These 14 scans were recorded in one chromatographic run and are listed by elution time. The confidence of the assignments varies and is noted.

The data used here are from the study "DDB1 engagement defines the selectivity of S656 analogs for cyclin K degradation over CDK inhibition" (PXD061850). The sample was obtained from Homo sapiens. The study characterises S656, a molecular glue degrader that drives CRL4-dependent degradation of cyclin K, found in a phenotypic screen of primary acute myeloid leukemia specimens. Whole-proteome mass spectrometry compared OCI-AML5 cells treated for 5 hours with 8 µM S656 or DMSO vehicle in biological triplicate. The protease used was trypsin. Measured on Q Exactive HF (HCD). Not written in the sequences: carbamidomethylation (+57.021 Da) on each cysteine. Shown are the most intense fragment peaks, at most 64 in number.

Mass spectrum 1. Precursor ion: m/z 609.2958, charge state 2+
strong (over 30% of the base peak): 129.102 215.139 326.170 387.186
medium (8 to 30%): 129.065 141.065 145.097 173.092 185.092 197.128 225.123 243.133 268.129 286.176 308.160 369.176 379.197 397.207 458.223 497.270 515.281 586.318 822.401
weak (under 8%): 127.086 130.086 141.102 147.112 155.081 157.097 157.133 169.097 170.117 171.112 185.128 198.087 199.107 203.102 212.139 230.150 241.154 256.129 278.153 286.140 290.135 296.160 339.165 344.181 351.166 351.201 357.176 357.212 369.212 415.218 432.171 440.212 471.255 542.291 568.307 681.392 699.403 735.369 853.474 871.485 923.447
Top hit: [+26.0157]-GGGPTSSEQIMK
Confidence: speculative, 35%
Could also be: something unlisted (fair, 65%)
Observed mass: 1216.577 Da
Marked peaks: 129.102 y1-H2O; 130.086 y1-NH3; 141.065 b2; 147.112 y1; 198.087 b3; 278.153 y2; 735.369 y6; 822.401 y7; 923.447 y8

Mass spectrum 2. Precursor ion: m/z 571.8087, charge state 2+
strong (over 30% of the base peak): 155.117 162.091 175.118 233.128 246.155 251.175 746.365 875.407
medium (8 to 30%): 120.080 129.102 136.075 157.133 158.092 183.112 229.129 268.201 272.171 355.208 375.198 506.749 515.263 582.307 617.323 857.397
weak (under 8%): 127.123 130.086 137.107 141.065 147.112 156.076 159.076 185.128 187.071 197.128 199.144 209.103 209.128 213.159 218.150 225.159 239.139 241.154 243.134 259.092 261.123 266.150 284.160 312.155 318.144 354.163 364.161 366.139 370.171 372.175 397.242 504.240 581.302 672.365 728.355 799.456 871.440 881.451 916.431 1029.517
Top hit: unassigned
Observed mass: 1141.603 Da

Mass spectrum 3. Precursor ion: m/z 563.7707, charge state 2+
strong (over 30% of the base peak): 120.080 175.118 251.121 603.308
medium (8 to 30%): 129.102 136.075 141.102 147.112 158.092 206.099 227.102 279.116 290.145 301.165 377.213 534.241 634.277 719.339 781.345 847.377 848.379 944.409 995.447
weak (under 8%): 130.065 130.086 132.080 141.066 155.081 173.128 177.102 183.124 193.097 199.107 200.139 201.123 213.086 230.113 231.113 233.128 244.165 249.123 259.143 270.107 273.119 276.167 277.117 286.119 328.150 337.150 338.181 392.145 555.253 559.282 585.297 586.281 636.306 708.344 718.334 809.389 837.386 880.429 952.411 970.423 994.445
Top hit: [+26.0157]-RYFGGTEDR
Confidence: fair, 80%
Could also be: something unlisted (speculative, 20%)
Observed mass: 1125.527 Da
Marked peaks: 120.080 Imm-F; 136.075 Imm-Y; 158.092 y1-NH3; 175.118 y1; 183.124 b1; 273.119 y2-NH3; 290.145 y2; 555.253 p-NH3 2+; 634.277 y6; 708.344 b6; 781.345 y7; 809.389 a7; 837.386 b7; 944.409 y8; 952.411 b8

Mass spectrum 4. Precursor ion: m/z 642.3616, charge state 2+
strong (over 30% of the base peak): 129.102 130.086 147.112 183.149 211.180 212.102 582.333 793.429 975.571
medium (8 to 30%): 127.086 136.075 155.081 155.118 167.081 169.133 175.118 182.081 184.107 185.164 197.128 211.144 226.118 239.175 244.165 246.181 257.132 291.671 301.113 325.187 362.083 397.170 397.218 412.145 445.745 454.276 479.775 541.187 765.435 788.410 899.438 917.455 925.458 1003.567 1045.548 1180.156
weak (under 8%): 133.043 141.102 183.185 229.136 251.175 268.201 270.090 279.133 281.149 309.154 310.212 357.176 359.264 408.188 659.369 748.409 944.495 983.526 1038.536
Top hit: [+26.0157]-VLKEEGNELVK
Confidence: good, 85%
Could also be: something unlisted (speculative, 15%)
Mass error: -3.6 ppm
Matched intensity: 33%
Observed mass: 1282.709 Da
Stretches of unproven order: V1-L2, G6-E8
Marked peaks: 129.102 y1-H2O; 130.086 y1-NH3; 147.112 y1; 211.180 a2; 239.175 b2; 246.181 y2; 301.113 int. EGN; 357.176 int. NEL; 359.264 y3; 659.369 y6; 788.410 y7; 899.438 y8-H2O; 917.455 y8; 925.458 b8; 1038.536 b9; 1045.548 y9

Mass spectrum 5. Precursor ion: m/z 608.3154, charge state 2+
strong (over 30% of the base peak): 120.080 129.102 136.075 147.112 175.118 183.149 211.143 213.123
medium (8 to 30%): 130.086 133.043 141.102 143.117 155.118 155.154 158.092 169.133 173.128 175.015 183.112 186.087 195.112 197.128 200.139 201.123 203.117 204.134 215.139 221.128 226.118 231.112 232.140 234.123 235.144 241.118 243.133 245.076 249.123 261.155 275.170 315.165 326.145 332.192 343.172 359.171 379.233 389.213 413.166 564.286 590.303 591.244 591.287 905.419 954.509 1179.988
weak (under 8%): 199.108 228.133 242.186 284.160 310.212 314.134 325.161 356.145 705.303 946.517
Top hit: [+26.0157]-DVDGLTSINAGK
Confidence: fair, 70%
Could also be: something unlisted (speculative, 30%)
Observed mass: 1214.616 Da
Marked peaks: 129.102 y1-H2O; 130.086 y1-NH3; 147.112 y1; 204.134 y2; 213.123 a2; 241.118 b2; 275.170 y3; 356.145 b3; 389.213 y4; 413.166 b4

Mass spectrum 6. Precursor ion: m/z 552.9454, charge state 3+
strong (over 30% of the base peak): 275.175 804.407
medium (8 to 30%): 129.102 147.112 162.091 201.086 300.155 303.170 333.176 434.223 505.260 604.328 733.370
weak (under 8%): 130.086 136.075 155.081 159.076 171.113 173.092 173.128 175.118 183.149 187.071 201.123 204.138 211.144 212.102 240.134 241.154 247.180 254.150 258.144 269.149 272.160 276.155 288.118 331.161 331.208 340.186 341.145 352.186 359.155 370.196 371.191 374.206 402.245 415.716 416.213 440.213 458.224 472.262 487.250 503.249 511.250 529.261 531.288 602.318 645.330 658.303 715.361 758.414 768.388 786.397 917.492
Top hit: [+26.0157]-ELTVSNNDINEAGVR
Confidence: tentative, 40%
Could also be: something unlisted (tentative, 60%)
Observed mass: 1655.814 Da
Marked peaks: 175.118 y1; 241.154 a2; 269.149 b2; 331.208 y3; 352.186 b3-H2O; 370.196 b3; 402.245 y4; 531.288 y5; 645.330 y6; 758.414 y7

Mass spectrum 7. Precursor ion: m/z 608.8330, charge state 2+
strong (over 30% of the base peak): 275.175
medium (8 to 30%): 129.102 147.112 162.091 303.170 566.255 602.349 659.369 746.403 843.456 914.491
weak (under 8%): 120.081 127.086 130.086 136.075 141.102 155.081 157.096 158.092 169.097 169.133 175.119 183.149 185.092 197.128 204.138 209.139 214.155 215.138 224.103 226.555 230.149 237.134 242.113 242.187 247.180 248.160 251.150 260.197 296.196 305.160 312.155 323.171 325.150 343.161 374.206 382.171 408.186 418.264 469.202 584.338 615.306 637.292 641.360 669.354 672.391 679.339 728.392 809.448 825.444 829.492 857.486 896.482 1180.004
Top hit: [+26.0157]-YLAPSGPSGTLK
Confidence: good, 85%
Could also be: something unlisted (speculative, 15%)
Mass error: +1.2 ppm
Matched intensity: 76%
Observed mass: 1215.651 Da
Stretches of unproven order: Y1-L2, P7-S8, G9-T10
Marked peaks: 127.086 int. GP-CO; 129.102 y1-H2O; 130.086 y1-NH3; 136.075 Imm-Y; 141.102 int. AP-CO; 147.112 y1; 155.081 int. GP; 157.096 int. PS-CO; 162.091 a1; 169.097 int. AP; 185.092 int. PS; 197.128 int. TL-H2O; 215.138 int. TL; 224.103 int. PSG-H2O; 242.113 int. PSG; 242.187 y2-H2O; 260.197 y2; 275.175 a2; 303.170 b2; 343.161 int. PSGT; 374.206 b3; 418.264 y4; 584.338 y6-H2O; 602.349 y6; 615.306 b6; 641.360 y7-H2O; 659.369 y7; 728.392 y8-H2O; 746.403 y8; 825.444 y9-H2O; 843.456 y9; 896.482 y10-H2O; 914.491 y10

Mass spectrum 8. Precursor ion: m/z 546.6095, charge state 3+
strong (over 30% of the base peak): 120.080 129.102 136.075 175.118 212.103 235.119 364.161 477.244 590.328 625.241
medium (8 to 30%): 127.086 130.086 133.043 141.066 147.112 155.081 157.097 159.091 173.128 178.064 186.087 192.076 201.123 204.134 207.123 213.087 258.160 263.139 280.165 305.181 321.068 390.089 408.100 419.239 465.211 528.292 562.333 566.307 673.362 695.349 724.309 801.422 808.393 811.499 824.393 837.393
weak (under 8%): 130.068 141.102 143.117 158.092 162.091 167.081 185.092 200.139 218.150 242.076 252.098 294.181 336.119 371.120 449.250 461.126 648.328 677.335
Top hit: [+26.0157]-AHEILPNLVCCSAK
Confidence: good, 90%
Mass error: +0.1 ppm
Matched intensity: 58%
Observed mass: 1636.807 Da
Stretches of unproven order: A1-H2, P6-N7
Marked peaks: 129.102 y1-H2O; 130.086 y1-NH3; 133.043 Imm-C(cam); 147.112 y1; 200.139 y2-H2O; 201.123 y2-NH3; 207.123 a2; 212.103 int. PN; 218.150 y2; 235.119 b2; 305.181 y3; 321.068 int. CC; 364.161 b3; 390.089 int. CCS-H2O; 408.100 int. CCS; 449.250 a4; 465.211 y4; 477.244 b4; 562.333 a5; 590.328 b5; 625.241 y5; 724.309 y6; 801.422 b7; 837.393 y7

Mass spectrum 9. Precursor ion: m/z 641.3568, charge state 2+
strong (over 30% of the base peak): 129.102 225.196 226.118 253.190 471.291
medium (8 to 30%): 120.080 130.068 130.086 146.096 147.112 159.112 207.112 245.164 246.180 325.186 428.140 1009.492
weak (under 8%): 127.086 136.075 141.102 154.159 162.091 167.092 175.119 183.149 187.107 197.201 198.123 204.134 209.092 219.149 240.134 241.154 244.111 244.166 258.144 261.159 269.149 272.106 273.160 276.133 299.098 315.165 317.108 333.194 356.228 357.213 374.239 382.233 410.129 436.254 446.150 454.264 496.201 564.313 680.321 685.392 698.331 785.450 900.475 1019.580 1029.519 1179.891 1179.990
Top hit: [+26.0157]-ILEDNSIPQVK
Confidence: good, 90%
Mass error: +1.1 ppm
Matched intensity: 64%
Observed mass: 1280.699 Da
Stretches of unproven order: I1-L2, N5-S6
Marked peaks: 129.102 y1-H2O; 130.086 y1-NH3; 147.112 y1; 198.123 int. PQ-CO; 225.196 a2; 226.118 int. PQ; 246.180 y2; 253.190 b2; 299.098 int. DNS-H2O; 315.165 int. NSI; 317.108 int. DNS; 325.186 int. PQV; 356.228 y3-H2O; 357.213 y3-NH3; 374.239 y3; 382.233 b3; 446.150 int. EDNS; 454.264 y4-NH3; 471.291 y4; 680.321 b6-H2O; 698.331 b6; 785.450 y7; 900.475 y8; 1029.519 y9

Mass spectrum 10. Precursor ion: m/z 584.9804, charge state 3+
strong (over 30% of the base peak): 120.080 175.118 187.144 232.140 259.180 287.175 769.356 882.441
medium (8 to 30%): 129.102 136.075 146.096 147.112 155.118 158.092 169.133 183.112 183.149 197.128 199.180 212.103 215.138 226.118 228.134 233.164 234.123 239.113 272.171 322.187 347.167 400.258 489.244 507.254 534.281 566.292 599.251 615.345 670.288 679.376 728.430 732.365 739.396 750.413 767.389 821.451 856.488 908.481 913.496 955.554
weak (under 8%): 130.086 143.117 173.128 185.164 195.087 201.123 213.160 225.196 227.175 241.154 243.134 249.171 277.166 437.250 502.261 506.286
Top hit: [+26.0157]-IHTEPQLSAALEYVR
Confidence: good, 85%
Could also be: something unlisted (speculative, 15%)
Mass error: -0.7 ppm
Matched intensity: 19%
Observed mass: 1751.919 Da
Stretches of unproven order: I1-H2, T3-E4, P5-Q6, Y13-V14
Marked peaks: 136.075 Imm-Y; 158.092 y1-NH3; 175.118 y1; 249.171 a2; 277.166 b2; 437.250 y3; 489.244 b4-H2O; 502.261 b9 2+; 507.254 b4; 566.292 y4; 679.376 y5; 732.365 b6; 750.413 y6; 821.451 y7; 908.481 y8

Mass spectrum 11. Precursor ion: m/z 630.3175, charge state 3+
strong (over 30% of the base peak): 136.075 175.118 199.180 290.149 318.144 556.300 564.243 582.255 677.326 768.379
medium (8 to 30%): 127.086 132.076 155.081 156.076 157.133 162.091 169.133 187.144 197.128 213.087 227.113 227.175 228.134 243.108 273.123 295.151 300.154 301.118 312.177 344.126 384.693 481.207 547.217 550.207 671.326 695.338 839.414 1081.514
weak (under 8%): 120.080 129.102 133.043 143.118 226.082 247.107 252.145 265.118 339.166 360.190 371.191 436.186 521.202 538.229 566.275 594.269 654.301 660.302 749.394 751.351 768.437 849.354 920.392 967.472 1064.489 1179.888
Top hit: [+26.0157]-QYYTLLNQAPDMLHR
Confidence: good, 90%
Mass error: +0.3 ppm
Matched intensity: 72%
Observed mass: 1887.931 Da
Stretches of unproven order: M12-L13
Marked peaks: 127.086 a1; 136.075 Imm-Y; 155.081 b1; 175.118 y1; 199.180 int. LL-CO; 213.087 int. PD; 227.175 int. LL; 228.134 int. LN; 243.108 int. NQ; 247.107 int. YT-H2O; 265.118 int. YT; 290.149 a2; 295.151 y2-NH3; 301.118 b2-NH3; 312.177 y2; 318.144 b2; 344.126 int. PDM; 384.693 y6 2+; 481.207 b3; 556.300 y4; 564.243 b4-H2O; 582.255 b4; 594.269 int. PDMLH; 654.301 y5-NH3; 671.326 y5; 677.326 b5-H2O; 695.338 b5; 751.351 y6-NH3; 768.379 y6; 839.414 y7; 967.472 y8; 1064.489 y9-NH3; 1081.514 y9

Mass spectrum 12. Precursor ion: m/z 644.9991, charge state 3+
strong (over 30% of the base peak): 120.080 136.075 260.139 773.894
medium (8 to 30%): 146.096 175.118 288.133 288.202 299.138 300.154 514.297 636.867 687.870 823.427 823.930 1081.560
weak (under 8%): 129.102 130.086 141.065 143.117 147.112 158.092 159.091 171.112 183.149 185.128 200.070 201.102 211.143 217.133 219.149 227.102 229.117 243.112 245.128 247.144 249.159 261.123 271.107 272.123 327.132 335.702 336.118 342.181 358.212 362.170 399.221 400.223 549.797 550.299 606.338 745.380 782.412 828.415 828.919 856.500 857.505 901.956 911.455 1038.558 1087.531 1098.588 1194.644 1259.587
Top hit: [+26.0157]-NFVGDYLGLEERPELR
Confidence: good, 85%
Could also be: something unlisted (speculative, 15%)
Mass error: +0.7 ppm
Matched intensity: 78%
Observed mass: 1931.975 Da
Stretches of unproven order: G8-E10, P13-E14
Marked peaks: 120.080 Imm-F; 136.075 Imm-Y; 141.065 b1; 143.117 int. LG-CO; 158.092 y1-NH3; 171.112 int. LG; 175.118 y1; 219.149 int. FV-CO; 227.102 int. PE; 247.144 int. FV; 260.139 a2; 271.107 b2-NH3; 272.123 int. VGD; 288.133 b2; 288.202 y2; 300.154 int. GLE; 335.702 y5 2+; 336.118 int. GDY; 400.223 y6 2+; 514.297 y4; 549.797 y9 2+; 550.299 y9 2+ isotope; 606.338 y10 2+; 687.870 y11 2+; 745.380 y12 2+; 773.894 y13 2+; 782.412 y6-NH3; 823.427 y14 2+; 823.930 y14 2+ isotope; 911.455 y7-NH3; 1081.560 y9-NH3; 1098.588 y9; 1194.644 y10-NH3

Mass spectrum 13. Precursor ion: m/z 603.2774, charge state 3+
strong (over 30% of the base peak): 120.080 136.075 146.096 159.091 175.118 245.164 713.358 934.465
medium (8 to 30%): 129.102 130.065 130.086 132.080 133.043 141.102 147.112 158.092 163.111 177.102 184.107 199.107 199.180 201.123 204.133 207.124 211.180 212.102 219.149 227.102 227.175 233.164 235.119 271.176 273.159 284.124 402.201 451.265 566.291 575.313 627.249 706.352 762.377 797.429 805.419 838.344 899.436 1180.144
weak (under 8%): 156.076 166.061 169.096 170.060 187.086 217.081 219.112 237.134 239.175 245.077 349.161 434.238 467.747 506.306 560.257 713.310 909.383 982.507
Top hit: [+26.0157]-ANPHNYDAWFDYLR
Confidence: good, 85%
Could also be: something unlisted (speculative, 15%)
Mass error: -0.6 ppm
Matched intensity: 46%
Observed mass: 1806.810 Da
Stretches of unproven order: A1-N2, P3-N5, Y6-D7, Y12-L13
Marked peaks: 120.080 Imm-F; 136.075 Imm-Y; 158.092 y1-NH3; 159.091 Imm-W; 175.118 y1; 184.107 a2; 207.124 int. PH-CO; 212.102 b2; 235.119 int. PH; 271.176 y2-NH3; 349.161 int. NPH; 434.238 y3-NH3; 451.265 y3; 560.257 b5; 566.291 y4; 627.249 int. PHNYD; 713.358 y5; 838.344 b7; 899.436 y6; 909.383 b8

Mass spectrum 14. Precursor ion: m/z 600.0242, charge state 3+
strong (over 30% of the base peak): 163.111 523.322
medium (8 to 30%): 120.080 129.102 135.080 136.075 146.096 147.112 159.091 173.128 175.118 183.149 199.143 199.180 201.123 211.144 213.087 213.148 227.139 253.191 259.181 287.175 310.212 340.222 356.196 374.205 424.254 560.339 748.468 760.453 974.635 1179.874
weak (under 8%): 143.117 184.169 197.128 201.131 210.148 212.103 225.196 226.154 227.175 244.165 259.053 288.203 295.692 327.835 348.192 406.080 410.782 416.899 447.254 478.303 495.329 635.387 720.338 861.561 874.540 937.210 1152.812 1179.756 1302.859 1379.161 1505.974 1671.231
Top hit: [+26.0157]-LAVNVMGTLLTVLTQAK
Confidence: good, 90%
Mass error: +4.1 ppm
Matched intensity: 23%
Observed mass: 1797.051 Da
Stretches of unproven order: L1-A2, M6-L10, T11-V12, T14-A16
Marked peaks: 129.102 y1-H2O; 147.112 y1; 183.149 a2; 201.123 y2-NH3; 211.144 b2; 310.212 b3; 424.254 b4; 447.254 y4; 495.329 a5; 523.322 b5; 560.339 y5; 760.453 y7